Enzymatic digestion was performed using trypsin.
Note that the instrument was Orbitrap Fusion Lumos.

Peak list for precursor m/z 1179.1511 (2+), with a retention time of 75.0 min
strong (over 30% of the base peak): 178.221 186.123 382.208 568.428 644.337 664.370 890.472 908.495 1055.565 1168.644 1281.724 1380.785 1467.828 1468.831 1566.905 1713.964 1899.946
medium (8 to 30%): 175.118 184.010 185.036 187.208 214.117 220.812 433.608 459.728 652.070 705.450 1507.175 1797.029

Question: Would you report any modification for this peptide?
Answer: No.

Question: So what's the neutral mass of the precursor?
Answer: From (m/z − 1.00728) × 2 we get 2356.288 Da.

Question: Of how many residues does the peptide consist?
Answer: Number of residues: 21.

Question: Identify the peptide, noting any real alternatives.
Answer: NVVSMLFVSVLLFLMFTGLAR
Estimated probability: 0.99

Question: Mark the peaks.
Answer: 175.118 = y1, 664.370 = y6, 908.495 = y8, 1055.565 = y9, 1168.644 = y10, 1281.724 = y11, 1380.785 = y12, 1467.828 = y13, 1566.905 = y14, 1713.964 = y15, 214.117 = b2, 644.337 = b6, 890.472 = b8, 382.208 = b4-H2O, 186.123 = a2, 1468.831 = y13 M+1

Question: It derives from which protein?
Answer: ATP synthase subunit a (atpB, A5FL30), residues 162 to 182.